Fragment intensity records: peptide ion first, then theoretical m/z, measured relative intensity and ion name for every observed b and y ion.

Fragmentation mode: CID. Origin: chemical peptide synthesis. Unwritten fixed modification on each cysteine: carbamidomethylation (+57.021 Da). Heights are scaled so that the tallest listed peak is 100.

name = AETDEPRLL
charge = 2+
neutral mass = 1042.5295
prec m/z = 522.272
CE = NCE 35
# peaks
	843.457; 100 (y7)
	498.340; 93 (y4)
	422.232; 51 (y7++)
	546.204; 39 (b5)
	201.087; 36 (b2)
	742.409; 30 (y6)
	627.382; 27 (y5)
	456.725; 20 (b8++)
	417.162; 14 (b4)
	302.135; 13 (b3)
	799.358; 6 (b7)
	912.442; 6 (b8)
	486.753; 4 (y8++)
	245.186; 4 (y2)
	401.287; 3 (y3)
	400.183; 2 (b7++)
	643.257; 1 (b6)
	314.195; 1 (y5++)
	972.500; 1 (y8)
	249.674; 1 (y4++)
END

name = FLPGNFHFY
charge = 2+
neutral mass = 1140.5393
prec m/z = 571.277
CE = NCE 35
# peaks
	441.201; 100 (y7++)
	881.394; 51 (y7)
	261.160; 13 (b2)
	784.341; 1 (y6)
	497.743; 1 (y8++)
	329.150; 1 (y2)
	466.208; 1 (y3)
	613.277; 1 (y4)
	480.740; 1 (b8++)
	727.320; 1 (y5)
	813.404; 1 (b7)
	529.277; 1 (b5)
	676.345; 1 (b6)
	960.473; 1 (b8)
	358.213; 1 (b3)
	182.081; 1 (y1)
	415.234; 1 (b4)
	994.478; 1 (y8)
	407.206; 1 (b7++)
END

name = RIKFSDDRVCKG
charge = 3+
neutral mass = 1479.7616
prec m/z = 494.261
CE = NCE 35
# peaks
	367.684; 100 (y6++)
	747.415; 44 (b6)
	463.233; 13 (y4)
	310.171; 12 (y5++)
	639.325; 9 (b10++)
	468.714; 6 (y8++)
	509.775; 4 (b8++)
	374.211; 4 (b6++)
	545.356; 3 (b4)
	862.442; 3 (b7)
	559.309; 3 (b9++)
	398.287; 2 (b3)
	431.725; 2 (b7++)
	703.372; 2 (b11++)
	273.182; 2 (b4++)
	204.134; 2 (y2)
	364.165; 2 (y3)
	734.361; 2 (y6)
	606.296; 2 (y10++)
	619.334; 1 (y5)
	425.198; 1 (y7++)
	542.248; 1 (y9++)
	662.838; 1 (y11++)
	632.388; 1 (b5)
	316.698; 1 (b5++)
	270.192; 1 (b2)
	936.420; 1 (y8)
	1083.489; 1 (y9)
	849.388; 1 (y7)
	232.120; 1 (y4++)
END

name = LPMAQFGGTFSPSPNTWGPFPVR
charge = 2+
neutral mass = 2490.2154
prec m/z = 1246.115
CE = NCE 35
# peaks
	1354.690; 100 (y12)
	1441.722; 61 (y13)
	1170.605; 35 (y10)
	672.383; 31 (y6)
	1803.881; 28 (y17)
	1588.791; 24 (y14)
	1137.540; 13 (b11)
	1950.950; 13 (y18)
	1746.860; 12 (y16)
	858.462; 12 (y7)
	1189.573; 10 (y22++)
	1050.508; 10 (b10)
	1689.838; 9 (y15)
	1819.847; 8 (b17)
	959.510; 7 (y8)
	1321.625; 7 (b13)
	615.361; 6 (y5)
	1075.526; 6 (y20++)
	1257.637; 6 (y11)
	688.349; 5 (b6)
	541.280; 5 (b5)
	903.439; 4 (b9)
	1532.720; 3 (b15)
	1633.768; 3 (b16)
	371.240; 3 (y3)
	802.392; 3 (b8)
	745.370; 2 (b7)
	1876.869; 2 (b18)
	975.979; 2 (y18++)
	1073.553; 2 (y9)
	902.444; 1 (y17++)
	1040.008; 1 (y19++)
	413.222; 1 (b4)
	1141.047; 1 (y21++)
	721.365; 1 (y13++)
	873.934; 1 (y16++)
	518.309; 1 (y4)
	1234.593; 1 (b12)
	629.322; 1 (y11++)
	845.423; 1 (y15++)
	1418.677; 1 (b14)
	1973.921; 1 (b19)
END

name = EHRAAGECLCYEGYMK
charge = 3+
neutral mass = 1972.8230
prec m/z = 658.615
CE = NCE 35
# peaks
	950.375; 100 (y7)
	790.344; 74 (y6)
	627.281; 57 (y5)
	512.735; 47 (b9++)
	622.306; 42 (b6)
	565.284; 35 (b5)
	592.750; 34 (b10++)
	475.691; 34 (y7++)
	848.846; 30 (b14++)
	498.238; 29 (y4)
	612.248; 27 (y9++)
	456.193; 25 (b8++)
	854.368; 25 (y14++)
	1063.459; 23 (y8)
	532.233; 23 (y8++)
	914.366; 22 (b15++)
	278.153; 14 (y2)
	751.348; 12 (b7)
	767.314; 12 (b13++)
	911.379; 11 (b8)
	441.217; 10 (y3)
	494.247; 10 (b4)
	738.803; 9 (b12++)
	705.280; 9 (y11++)
	1024.463; 8 (b9)
	1223.489; 8 (y9)
	922.897; 8 (y15++)
	395.676; 8 (y6++)
	674.282; 8 (b11++)
	776.317; 6 (y13++)
	376.178; 5 (b7++)
	423.210; 4 (b3)
	221.112; 3 (y3++)
	740.799; 3 (y12++)
	314.144; 2 (y5++)
	676.770; 2 (y10++)
	267.109; 2 (b2)
	283.146; 2 (b5++)
	1184.494; 1 (b10)
	212.109; 1 (b3++)
END

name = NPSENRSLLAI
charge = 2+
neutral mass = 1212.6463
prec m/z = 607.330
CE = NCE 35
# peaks
	541.783; 100 (b10++)
	542.221; 100 (b5)
	506.265; 41 (b9++)
	1011.522; 22 (b9)
	898.438; 15 (b8)
	550.309; 11 (y10++)
	203.139; 7 (y2)
	449.723; 7 (b8++)
	786.483; 5 (y7)
	1082.559; 5 (b10)
	915.526; 4 (y8)
	698.322; 4 (b6)
	1002.558; 3 (y9)
	429.307; 3 (y4)
	316.223; 3 (y3)
	785.354; 2 (b7)
	428.178; 2 (b4)
	212.103; 2 (b2)
	672.440; 2 (y6)
	501.783; 2 (y9++)
	516.339; 1 (y5)
	393.180; 1 (b7++)
	458.267; 1 (y8++)
	299.135; 1 (b3)
	349.664; 1 (b6++)
	1099.611; 1 (y10)
END

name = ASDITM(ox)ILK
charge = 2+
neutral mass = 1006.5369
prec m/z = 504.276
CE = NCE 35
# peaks
	621.364; 100 (y5)
	849.475; 73 (y7)
	861.439; 42 (b8)
	734.448; 32 (y6)
	387.187; 24 (b4)
	468.757; 20 (y8++)
	274.103; 17 (b3)
	520.316; 16 (y4)
	748.355; 11 (b7)
	425.241; 11 (y7++)
	159.076; 9 (b2)
	260.197; 9 (y2)
	373.281; 7 (y3)
	488.235; 7 (b5)
	147.113; 5 (y1)
	635.271; 4 (b6)
	936.507; 3 (y8)
	311.186; 1 (y5++)
	367.728; 1 (y6++)
END

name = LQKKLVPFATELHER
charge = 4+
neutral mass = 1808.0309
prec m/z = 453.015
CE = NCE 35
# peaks
	367.189; 100 (y9+++)
	550.280; 59 (y9++)
	355.750; 26 (b6++)
	710.492; 18 (b6)
	277.656; 15 (y4++)
	523.303; 15 (y13+++)
	428.220; 13 (y7++)
	628.374; 11 (b11++)
	501.754; 9 (y8++)
	502.633; 6 (b13+++)
	242.150; 5 (b2)
	437.907; 5 (y11+++)
	554.305; 5 (y4)
	221.114; 4 (y3++)
	342.177; 4 (y5++)
	342.555; 4 (b9+++)
	855.432; 4 (y7)
	304.162; 4 (y2)
	392.701; 4 (y6++)
	565.990; 3 (y14+++)
	477.810; 3 (b8++)
	404.276; 3 (b7++)
	784.395; 2 (y6)
	784.451; 2 (y13++)
	683.347; 2 (y5)
	480.605; 2 (y12+++)
	611.424; 2 (b5)
	400.212; 2 (y10+++)
	498.340; 2 (b4)
	720.404; 2 (y12++)
	175.119; 1 (y1)
	419.252; 1 (b11+++)
	599.814; 1 (y10++)
	513.329; 1 (b9++)
	185.440; 1 (y4+++)
	563.853; 1 (b10++)
	370.245; 1 (b3)
	656.356; 1 (y11++)
	1002.500; 1 (y8)
	306.216; 1 (b5++)
	249.674; 1 (b4++)
	334.838; 1 (y8+++)
	318.876; 1 (b8+++)
	376.238; 1 (b10+++)
	166.785; 1 (b4+++)
	441.220; 1 (y3)
	1099.553; 1 (y9)
	262.136; 1 (y6+++)
	204.479; 1 (b5+++)
	237.502; 1 (b6+++)
	1025.651; 1 (b9)
	753.446; 1 (b13++)
	954.614; 1 (b8)
	456.947; 1 (b12+++)
	807.545; 1 (b7)
END

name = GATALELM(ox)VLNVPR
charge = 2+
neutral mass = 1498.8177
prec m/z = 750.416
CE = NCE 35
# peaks
	1228.661; 100 (b12)
	485.283; 73 (y4)
	272.172; 64 (y2)
	1015.549; 49 (b10)
	371.240; 32 (y3)
	1129.592; 26 (b11)
	598.367; 20 (y5)
	902.465; 17 (b9)
	957.555; 13 (y8)
	844.471; 12 (y7)
	1086.598; 11 (y9)
	697.436; 10 (y6)
	803.397; 6 (b8)
	656.361; 6 (b7)
	543.277; 4 (b6)
	1199.682; 3 (y10)
	414.235; 2 (b5)
	600.344; 2 (y10++)
	686.387; 1 (y12++)
	635.863; 1 (y11++)
	1325.713; 1 (b13)
	301.151; 1 (b4)
	721.905; 1 (y13++)
	1270.719; 1 (y11)
	479.281; 1 (y8++)
	230.114; 1 (b3)
	1371.766; 1 (y12)
	422.739; 1 (y7++)
	1442.804; 1 (y13)
END